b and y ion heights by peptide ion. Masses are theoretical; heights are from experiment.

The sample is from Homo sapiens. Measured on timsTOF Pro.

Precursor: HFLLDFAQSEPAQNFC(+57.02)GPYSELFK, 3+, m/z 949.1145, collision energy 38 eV
mz 294.181 intens 45 y2
mz 511.303 intens 59 b4
mz 536.308 intens 76 y4
mz 550.758 intens 70 y9 2+
mz 626.330 intens 32 b5
mz 681.313 intens 72 y11 2+
mz 745.343 intens 51 y12 2+
mz 773.398 intens 30 b6
mz 799.884 intens 69 b14 2+
mz 829.388 intens 65 y14 2+
mz 844.435 intens 100 b7
mz 883.456 intens 21 y7
mz 940.477 intens 45 y8
mz 972.494 intens 42 b8
mz 1036.973 intens 58 y18 2+
mz 1100.508 intens 46 y9
mz 1188.568 intens 61 b10
mz 1247.577 intens 16 y10
mz 1361.620 intens 31 y11

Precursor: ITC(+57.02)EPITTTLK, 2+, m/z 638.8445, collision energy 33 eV
mz 462.292 intens 78 y4
mz 563.340 intens 43 y5
mz 773.477 intens 62 y7
mz 902.519 intens 45 y8
mz 1062.550 intens 100 y9
mz 1163.598 intens 38 y10

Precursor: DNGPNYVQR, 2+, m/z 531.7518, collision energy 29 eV
mz 303.178 intens 47 y2
mz 402.246 intens 100 y3
mz 565.309 intens 65 y4
mz 679.352 intens 28 y5
mz 776.405 intens 29 y6
mz 833.426 intens 19 y7

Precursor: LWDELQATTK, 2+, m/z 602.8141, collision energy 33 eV
mz 300.171 intens 65 b2
mz 415.198 intens 100 b3
mz 420.245 intens 44 y4
mz 544.240 intens 54 b4
mz 548.304 intens 42 y5
mz 657.324 intens 26 b5
mz 661.388 intens 25 y6
mz 790.430 intens 34 y7
mz 905.457 intens 81 y8
mz 1091.537 intens 54 y9

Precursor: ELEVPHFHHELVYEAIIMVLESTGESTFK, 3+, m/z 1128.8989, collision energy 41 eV
mz 294.181 intens 51 y2
mz 482.261 intens 59 y4
mz 563.775 intens 63 b9 2+
mz 611.304 intens 46 y5
mz 628.296 intens 95 b10 2+
mz 668.325 intens 74 y6
mz 734.373 intens 45 b12 2+
mz 769.373 intens 61 y7
mz 777.908 intens 41 y14 2+
mz 815.904 intens 54 b13 2+
mz 856.405 intens 47 y8
mz 880.426 intens 14 b14 2+
mz 915.944 intens 37 b15 2+
mz 972.486 intens 61 b16 2+
mz 985.447 intens 46 y9
mz 1029.028 intens 58 b17 2+
mz 1094.548 intens 55 b18 2+
mz 1098.531 intens 11 y10
mz 1144.083 intens 53 b19 2+
mz 1197.600 intens 11 y11
mz 1198.606 intens 32 y21 2+
mz 1200.625 intens 49 b20 2+
mz 1265.146 intens 35 b21 2+
mz 1267.136 intens 39 y22 2+
mz 1308.662 intens 49 b22 2+
mz 1328.640 intens 36 y12
mz 1387.697 intens 100 b24 2+
mz 1441.724 intens 18 y13

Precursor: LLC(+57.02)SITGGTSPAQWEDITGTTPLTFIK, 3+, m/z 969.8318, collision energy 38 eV
mz 387.206 intens 57 b3
mz 474.238 intens 37 b4
mz 508.313 intens 58 y4
mz 587.322 intens 29 b5
mz 621.397 intens 30 y5
mz 688.370 intens 39 b6
mz 718.450 intens 42 y6
mz 745.391 intens 10 b7
mz 802.413 intens 23 b8
mz 819.497 intens 41 y7
mz 903.460 intens 65 b9
mz 920.545 intens 34 y8
mz 959.501 intens 57 y17 2+
mz 977.567 intens 47 y9
mz 990.492 intens 39 b10
mz 1003.017 intens 50 y18 2+
mz 1078.614 intens 100 y10
mz 1082.052 intens 47 y20 2+
mz 1087.545 intens 41 b11
mz 1110.563 intens 22 y21 2+
mz 1158.582 intens 21 b12
mz 1161.087 intens 31 y22 2+
mz 1191.698 intens 30 y11
mz 1261.145 intens 34 y24 2+
mz 1286.641 intens 26 b13
mz 1306.725 intens 16 y12
mz 1472.720 intens 26 b14

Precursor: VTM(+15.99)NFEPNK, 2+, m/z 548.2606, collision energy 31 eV
mz 261.156 intens 37 y2
mz 358.208 intens 100 y3
mz 462.202 intens 50 b4
mz 487.251 intens 94 y4
mz 609.270 intens 79 b5
mz 634.320 intens 96 y5
mz 748.362 intens 63 y6
mz 835.365 intens 47 b7
mz 895.398 intens 63 y7
mz 949.408 intens 73 b8
mz 996.445 intens 62 y8

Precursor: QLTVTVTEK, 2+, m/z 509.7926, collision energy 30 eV
mz 276.155 intens 23 y2
mz 377.203 intens 24 y3
mz 442.266 intens 6 b4
mz 476.271 intens 35 y4
mz 577.319 intens 47 y5
mz 676.388 intens 21 y6
mz 777.435 intens 100 y7
mz 872.472 intens 24 b8
mz 890.519 intens 15 y8

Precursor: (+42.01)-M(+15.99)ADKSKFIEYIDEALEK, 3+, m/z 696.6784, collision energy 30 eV
mz 490.250 intens 74 b8 2+
mz 490.750 intens 100 y8 2+
mz 554.771 intens 96 b9 2+
mz 636.302 intens 69 b10 2+
mz 817.430 intens 41 y7
mz 866.408 intens 7 b7
mz 914.472 intens 35 y15 2+
mz 979.492 intens 47 b8
mz 980.494 intens 48 y8
mz 1109.536 intens 20 y9

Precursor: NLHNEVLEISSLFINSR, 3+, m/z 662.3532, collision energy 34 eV
mz 365.193 intens 33 b3
mz 479.236 intens 64 b4
mz 489.278 intens 60 y4
mz 608.279 intens 8 b5
mz 636.346 intens 100 y5
mz 707.347 intens 78 b6
mz 749.430 intens 56 y6
mz 820.431 intens 79 b7
mz 836.462 intens 54 y7
mz 923.495 intens 40 y8
mz 949.474 intens 38 b8
mz 1036.579 intens 52 y9
mz 1165.621 intens 58 y10

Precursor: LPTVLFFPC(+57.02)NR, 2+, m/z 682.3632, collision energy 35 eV
mz 289.162 intens 96 y2
mz 312.192 intens 60 b3
mz 546.245 intens 41 y4
mz 693.314 intens 100 y5
mz 840.382 intens 70 y6
mz 953.466 intens 31 y7
mz 1153.582 intens 53 y9

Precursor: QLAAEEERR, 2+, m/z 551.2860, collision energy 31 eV
mz 384.224 intens 77 b4
mz 460.263 intens 73 y3
mz 718.348 intens 65 y5
mz 789.385 intens 80 y6
mz 860.422 intens 53 y7
mz 927.453 intens 100 b8
mz 973.506 intens 93 y8

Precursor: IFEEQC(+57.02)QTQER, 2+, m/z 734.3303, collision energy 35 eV
mz 390.202 intens 69 b3
mz 432.220 intens 81 y3
mz 519.245 intens 53 b4
mz 533.268 intens 59 y4
mz 647.304 intens 79 b5
mz 661.326 intens 100 y5
mz 821.357 intens 59 y6
mz 949.416 intens 65 y7
mz 1078.458 intens 79 y8
mz 1207.501 intens 73 y9

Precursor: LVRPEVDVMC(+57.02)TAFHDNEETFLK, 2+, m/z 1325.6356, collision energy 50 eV
mz 369.261 intens 76 b3
mz 508.313 intens 48 y4
mz 595.356 intens 50 b5
mz 637.356 intens 100 y5
mz 809.452 intens 49 b7
mz 908.520 intens 57 b8